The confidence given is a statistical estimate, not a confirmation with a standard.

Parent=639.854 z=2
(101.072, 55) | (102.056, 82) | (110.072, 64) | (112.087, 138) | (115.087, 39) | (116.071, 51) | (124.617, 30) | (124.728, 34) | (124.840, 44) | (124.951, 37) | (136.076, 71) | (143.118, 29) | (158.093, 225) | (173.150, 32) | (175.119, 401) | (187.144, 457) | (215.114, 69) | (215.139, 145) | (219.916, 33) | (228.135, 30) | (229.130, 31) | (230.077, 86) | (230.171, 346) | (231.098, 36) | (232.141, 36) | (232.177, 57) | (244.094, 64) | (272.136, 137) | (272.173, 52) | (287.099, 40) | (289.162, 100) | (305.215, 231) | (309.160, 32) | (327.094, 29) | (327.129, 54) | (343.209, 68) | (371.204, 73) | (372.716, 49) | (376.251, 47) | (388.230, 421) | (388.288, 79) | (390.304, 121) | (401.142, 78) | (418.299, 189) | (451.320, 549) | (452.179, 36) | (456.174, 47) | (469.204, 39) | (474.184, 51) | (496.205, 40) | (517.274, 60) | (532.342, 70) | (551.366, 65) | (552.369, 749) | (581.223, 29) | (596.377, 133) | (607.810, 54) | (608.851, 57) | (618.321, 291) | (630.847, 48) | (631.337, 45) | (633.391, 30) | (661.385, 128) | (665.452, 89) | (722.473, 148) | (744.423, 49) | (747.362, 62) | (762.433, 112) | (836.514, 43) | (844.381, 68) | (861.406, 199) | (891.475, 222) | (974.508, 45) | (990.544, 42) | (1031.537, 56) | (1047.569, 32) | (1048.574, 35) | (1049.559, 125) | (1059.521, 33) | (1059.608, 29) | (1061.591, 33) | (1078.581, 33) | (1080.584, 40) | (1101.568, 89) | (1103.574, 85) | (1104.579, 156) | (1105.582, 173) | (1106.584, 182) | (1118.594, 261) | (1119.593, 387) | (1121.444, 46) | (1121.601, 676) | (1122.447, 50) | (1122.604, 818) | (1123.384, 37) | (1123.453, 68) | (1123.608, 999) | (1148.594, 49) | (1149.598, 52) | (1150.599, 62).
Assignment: (tmtpro)-INETEVGGR
Match confidence: high, 99%
Modifications: a TMTpro tag on the N-terminus | Chemical formula: C47[13C]7H92N14[15N]2O19 | Theoretical neutral mass: 1277.6900 Da | Matched intensity: 34% | Stretches of unproven order: none
Fragment assignments: {"102.056": "Imm-E", "112.087": "Imm-R-NH3", "158.093": "y1-NH3", "175.119": "y1", "215.114": "y2-NH3", "232.141": "y2", "272.136": "y3-NH3", "289.162": "y3", "305.215": "whole tag", "371.204": "y4-NH3", "388.230": "y4", "390.304": "a1", "418.299": "b1", "474.184": "int(NETE)", "517.274": "y5", "532.342": "b2", "618.321": "y6", "630.847": "prec-H2O^2", "631.337": "prec-NH3^2", "633.391": "a3", "661.385": "b3", "744.423": "b4-H2O", "747.362": "y7", "762.433": "b4", "844.381": "y8-NH3", "861.406": "y8", "891.475": "b5", "990.544": "b6", "1047.569": "b7", "1048.574": "b7+i", "1104.579": "b8", "1105.582": "b8+i", "1106.584": "b8+2i"}

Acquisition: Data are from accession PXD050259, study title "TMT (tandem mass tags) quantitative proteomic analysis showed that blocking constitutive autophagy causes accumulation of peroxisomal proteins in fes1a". Taxonomy: Arabidopsis thaliana. The sample: material: seedlings; medium: MS solid medium. Proteolysis: trypsin. The instrument was Q Exactive HF, and the fragmentation method was HCD.